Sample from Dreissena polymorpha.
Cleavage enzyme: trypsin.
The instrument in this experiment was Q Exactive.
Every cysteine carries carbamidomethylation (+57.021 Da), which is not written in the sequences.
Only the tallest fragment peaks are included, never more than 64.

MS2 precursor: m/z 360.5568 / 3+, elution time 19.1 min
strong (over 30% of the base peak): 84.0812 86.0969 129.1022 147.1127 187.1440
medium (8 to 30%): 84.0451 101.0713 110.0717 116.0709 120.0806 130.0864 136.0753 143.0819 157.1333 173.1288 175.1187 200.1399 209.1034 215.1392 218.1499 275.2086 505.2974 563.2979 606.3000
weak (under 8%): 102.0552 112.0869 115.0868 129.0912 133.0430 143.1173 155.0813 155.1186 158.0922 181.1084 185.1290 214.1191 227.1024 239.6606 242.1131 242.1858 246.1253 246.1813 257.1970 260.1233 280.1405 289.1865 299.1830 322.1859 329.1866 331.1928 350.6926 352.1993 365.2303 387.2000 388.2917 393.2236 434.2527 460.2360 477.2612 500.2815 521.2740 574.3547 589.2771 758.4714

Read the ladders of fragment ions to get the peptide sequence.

The precursor has m/z 360.5568 and charge 3+, which gives a neutral mass of 1078.649 Da.

The y series is read from the C-terminus and starts from water plus a proton (19.018):
y1 147.1127: +128.0949 = K
y2 275.2086: +128.0959 = K
y3 388.2917: +113.0831 = L/I
y? 574.3547: +186.0630 = a gap that may be W, or A + D, or E + G (this step gives no order)
y? 758.4714: +184.1167 = a gap that may be A + L/I (this step gives no order)
Subtracting the last y ion from MH+: 321.18 = a gap, not read here

In the b series, reading runs from the N-terminus and begins at a proton (1.007):
b2 185.1290: +184.1217 = a gap that may be A + L/I (this step gives no order)
b3 322.1859: +137.0569 = H
b4 393.2236: +71.0377 = A

The complement of y 574.3547 lies 113.08 from b 393.2236: L/I

That gives [184.1217]HAL[186.0630]LKK; these steps do not settle the rest. Leu and Ile weigh the same, so both are written L.

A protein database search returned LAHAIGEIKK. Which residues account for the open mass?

LA accounts for the 184.1217 gap (calc. 184.121).
GE accounts for the 186.0630 gap (calc. 186.064).
Total: 1078.650 Da calculated, 1078.649 Da from the precursor.

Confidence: very strong
Peak identities:
imm. L/I	86.0969
y1-H2O	129.1022
y1	147.1127
imm. K-NH3	84.0812
imm. H	110.0717
y1-NH3	130.0864
imm. E-H2O	84.0451
y2	275.2086
a2	157.1333
imm. E	102.0552
b3	322.1859
AHA internal	280.1405
y7	758.4714
y5	574.3547
b4	393.2236
y8+++	299.1830
y3	388.2917
a4	365.2303
b2	185.1290
y2-H2O	257.1970